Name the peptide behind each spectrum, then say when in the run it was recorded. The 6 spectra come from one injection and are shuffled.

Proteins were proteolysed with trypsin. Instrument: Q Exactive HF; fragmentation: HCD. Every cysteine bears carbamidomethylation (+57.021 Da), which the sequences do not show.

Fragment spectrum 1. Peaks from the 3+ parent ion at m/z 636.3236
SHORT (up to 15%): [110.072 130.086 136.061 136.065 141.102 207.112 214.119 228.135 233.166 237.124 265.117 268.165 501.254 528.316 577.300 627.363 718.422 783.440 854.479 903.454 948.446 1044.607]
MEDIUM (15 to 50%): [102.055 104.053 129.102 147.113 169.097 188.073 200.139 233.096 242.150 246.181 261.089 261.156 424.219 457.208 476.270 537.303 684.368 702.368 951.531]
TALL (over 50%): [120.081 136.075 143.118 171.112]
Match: GLAYGTTYEPAVFLYNK, 99%
Peak labels:
immonium E: 102.06
immonium F: 120.08
y1-18: 129.10
y1-17: 130.09
immonium Y: 136.08
PA-28 internal: 141.10
a2: 143.12
y1: 147.11
PA internal: 169.10
b2: 171.11
TY-28 internal: 237.12
b3: 242.15
y2: 261.16
TY internal: 265.12
PAV internal: 268.17
y3: 424.22
y8^2+: 476.27
PAVFL internal: 528.32
y4: 537.30
y5: 684.37
y6: 783.44
y7: 854.48
y8: 951.53
Eluted at 122.4 min

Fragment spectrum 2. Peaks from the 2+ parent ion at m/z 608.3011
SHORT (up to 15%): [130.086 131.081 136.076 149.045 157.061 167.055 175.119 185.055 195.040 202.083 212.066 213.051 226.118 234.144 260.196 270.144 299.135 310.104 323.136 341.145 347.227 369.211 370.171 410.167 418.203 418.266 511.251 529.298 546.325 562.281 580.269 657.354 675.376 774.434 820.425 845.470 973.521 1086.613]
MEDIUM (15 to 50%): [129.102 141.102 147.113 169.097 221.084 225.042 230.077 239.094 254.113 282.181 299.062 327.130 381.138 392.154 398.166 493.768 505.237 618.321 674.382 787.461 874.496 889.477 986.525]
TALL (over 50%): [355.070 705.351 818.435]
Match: DNPALSLSGGER, 99%
Peak labels:
PA-28 internal: 141.10
PA internal: 169.10
y1: 175.12
a2: 202.08
b2-18: 212.07
b2-17: 213.05
b2: 230.08
PAL internal: 282.18
a3: 299.14
b3-17: 310.10
b3: 327.13
PALS internal: 369.21
a4: 370.17
b4-17: 381.14
b4: 398.17
y4: 418.20
y10^2+: 493.77
y5: 505.24
b5: 511.25
b6-18: 580.27
y6: 618.32
y7: 705.35
y8: 818.44
y9: 889.48
y10: 986.53
Eluted at 57.8 min

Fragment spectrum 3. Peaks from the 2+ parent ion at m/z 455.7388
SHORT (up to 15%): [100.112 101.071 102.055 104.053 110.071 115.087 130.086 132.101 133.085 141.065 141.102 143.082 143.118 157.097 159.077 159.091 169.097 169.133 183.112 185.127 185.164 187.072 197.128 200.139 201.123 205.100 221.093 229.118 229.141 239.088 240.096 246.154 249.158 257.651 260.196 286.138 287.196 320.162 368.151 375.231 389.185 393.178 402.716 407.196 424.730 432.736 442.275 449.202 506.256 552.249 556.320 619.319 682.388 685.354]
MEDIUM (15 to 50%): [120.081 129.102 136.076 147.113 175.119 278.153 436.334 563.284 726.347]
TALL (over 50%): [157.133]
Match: AIYGVEMK, 99%
Peak labels:
immonium E: 102.06
immonium M: 104.05
y1-18: 129.10
y1-17: 130.09
immonium Y: 136.08
y1: 147.11
GV internal: 157.10
a2: 157.13
b2: 185.13
VE-28 internal: 201.12
YG internal: 221.09
VE internal: 229.12
y2: 278.15
GVE internal: 286.14
YGV internal: 320.16
y3-18: 389.19
y3: 407.20
YGVE internal: 449.20
y4: 506.26
y5: 563.28
y6: 726.35
Eluted at 60.9 min

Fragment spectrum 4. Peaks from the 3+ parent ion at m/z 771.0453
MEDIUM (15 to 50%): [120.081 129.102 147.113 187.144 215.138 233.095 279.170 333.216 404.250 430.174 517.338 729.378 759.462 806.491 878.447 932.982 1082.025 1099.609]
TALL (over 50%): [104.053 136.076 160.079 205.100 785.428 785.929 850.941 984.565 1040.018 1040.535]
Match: MTNTYMLGGDKDPQEIIASVK, 99%
Peak labels:
immonium M: 104.05
y1-18: 129.10
immonium Y: 136.08
y1: 147.11
a2: 205.10
b2: 233.10
y3: 333.22
y4: 404.25
b4-18: 430.17
y5: 517.34
y7: 759.46
y15^2+: 785.43
y15^2+ 13C: 785.93
y16^2+: 850.94
y9: 984.57
y19^2+: 1040.02
y20-17^2+: 1082.03
y10: 1099.61
Eluted at 116.0 min

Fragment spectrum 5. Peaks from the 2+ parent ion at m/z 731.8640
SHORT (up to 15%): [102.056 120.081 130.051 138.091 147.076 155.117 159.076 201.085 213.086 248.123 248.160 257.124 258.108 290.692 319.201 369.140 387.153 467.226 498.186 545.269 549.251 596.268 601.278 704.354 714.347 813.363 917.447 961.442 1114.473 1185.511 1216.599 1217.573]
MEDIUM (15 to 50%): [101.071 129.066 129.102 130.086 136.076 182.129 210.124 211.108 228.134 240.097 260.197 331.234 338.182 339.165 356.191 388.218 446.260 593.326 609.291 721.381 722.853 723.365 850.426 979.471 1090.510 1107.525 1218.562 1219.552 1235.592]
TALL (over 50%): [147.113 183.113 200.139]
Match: QVQQEEQFDAIK, 99%
Peak labels:
a1: 101.07
immonium E: 102.06
immonium F: 120.08
y1-18: 129.10
y1-17: 130.09
y1: 147.11
a2: 200.14
b2-18: 210.12
b2-17: 211.11
b2: 228.13
QE-18 internal: 240.10
QQ internal: 257.12
QE internal: 258.11
y2: 260.20
y3: 331.23
b3-18: 338.18
b3-17: 339.17
b3: 356.19
QEE-18 internal: 369.14
QEE internal: 387.15
y4: 446.26
b4-17: 467.23
y9-18^2+: 545.27
y5: 593.33
b5-17: 596.27
y10-18^2+: 609.29
y6-17: 704.35
y6: 721.38
precursor-18^2+: 722.85
y7: 850.43
y8: 979.47
y9-17: 1090.51
y9: 1107.53
b9-18: 1114.47
b10-18: 1185.51
y10-18: 1217.57
y10-17: 1218.56
y10: 1235.59
Eluted at 57.7 min

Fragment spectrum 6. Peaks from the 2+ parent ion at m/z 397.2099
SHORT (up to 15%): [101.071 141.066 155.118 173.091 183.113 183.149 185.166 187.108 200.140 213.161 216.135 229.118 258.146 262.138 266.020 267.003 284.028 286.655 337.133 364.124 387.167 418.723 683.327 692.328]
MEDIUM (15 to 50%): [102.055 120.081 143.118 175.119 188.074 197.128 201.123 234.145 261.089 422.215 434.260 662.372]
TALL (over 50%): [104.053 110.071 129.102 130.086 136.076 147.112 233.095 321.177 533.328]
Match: MEVLSSK, 99%
Peak labels:
immonium E: 102.06
immonium M: 104.05
y1-18: 129.10
y1-17: 130.09
y1: 147.11
LS-18 internal: 183.11
VL-28 internal: 185.17
LS internal: 201.12
VL internal: 213.16
y2-18: 216.14
EV internal: 229.12
a2: 233.10
y2: 234.15
b2: 261.09
y3: 321.18
y4: 434.26
y5: 533.33
y6: 662.37
Eluted at 34.1 min